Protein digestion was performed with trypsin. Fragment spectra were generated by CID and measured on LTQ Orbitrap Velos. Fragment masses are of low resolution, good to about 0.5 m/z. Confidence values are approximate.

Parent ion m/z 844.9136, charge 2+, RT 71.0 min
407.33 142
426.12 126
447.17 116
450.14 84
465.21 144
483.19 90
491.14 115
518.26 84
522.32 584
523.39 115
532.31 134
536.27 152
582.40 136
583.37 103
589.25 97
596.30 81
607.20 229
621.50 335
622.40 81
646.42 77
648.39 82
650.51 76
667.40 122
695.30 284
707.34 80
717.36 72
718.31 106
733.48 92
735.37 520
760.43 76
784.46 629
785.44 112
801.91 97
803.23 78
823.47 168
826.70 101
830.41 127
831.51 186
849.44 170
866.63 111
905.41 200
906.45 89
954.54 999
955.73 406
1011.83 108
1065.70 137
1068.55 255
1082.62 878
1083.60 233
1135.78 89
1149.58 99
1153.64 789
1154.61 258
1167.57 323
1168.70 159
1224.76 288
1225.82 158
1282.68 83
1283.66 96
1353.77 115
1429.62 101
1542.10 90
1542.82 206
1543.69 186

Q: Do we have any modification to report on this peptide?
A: None.

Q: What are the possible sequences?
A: DGYEAAQIGYVDFIK
Estimated probability: 99%

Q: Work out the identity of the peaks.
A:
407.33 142 y3
426.12 126 ?
447.17 116 b4-H2O
450.14 84 ?
465.21 144 b4
483.19 90 ?
491.14 115 ?
518.26 84 b5-H2O
522.32 584 y4
523.39 115 y4 iso1
532.31 134 ?
536.27 152 b5
582.40 136 ?
583.37 103 ?
589.25 97 b6-H2O
596.30 81 ?
607.20 229 b6
621.50 335 y5
622.40 81 y5 iso1
646.42 77 ?
648.39 82 ?
650.51 76 ?
667.40 122 ?
695.30 284 ?
707.34 80 a7
717.36 72 b7-H2O
718.31 106 b7-NH3
733.48 92 ?
735.37 520 b7
760.43 76 ?
784.46 629 y6
785.44 112 y6 iso1
801.91 97 ?
803.23 78 ?
823.47 168 y7-H2O
826.70 101 ?
830.41 127 b8-H2O
831.51 186 ?
849.44 170 ?
866.63 111 ?
905.41 200 b9
906.45 89 b9 iso1
954.54 999 y8
955.73 406 y8 iso1
1011.83 108 ?
1065.70 137 ?
1068.55 255 b10
1082.62 878 y9
1083.60 233 y9 iso1
1135.78 89 ?
1149.58 99 b11-H2O
1153.64 789 y10
1154.61 258 y10 iso1
1167.57 323 b11
1168.70 159 b11 iso1
1224.76 288 y11
1225.82 158 y11 iso1
1282.68 83 b12
1283.66 96 ?
1353.77 115 y12
1429.62 101 b13
1542.10 90 ?
1542.82 206 b14
1543.69 186 b14 iso1

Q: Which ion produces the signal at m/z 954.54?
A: Peak m/z 954.54 -> y8: the last 8 residues (IGYVDFIK), charge 1+.

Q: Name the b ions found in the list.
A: b4, b5, b6, b7, b9, b10, b11, b12, b13 and b14.

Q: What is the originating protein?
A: Large ribosomal subunit protein uL3 (rplC, A0A7W7ZA52, Granulicella aggregans), residues 45 to 59.

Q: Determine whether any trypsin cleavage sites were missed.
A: No, none.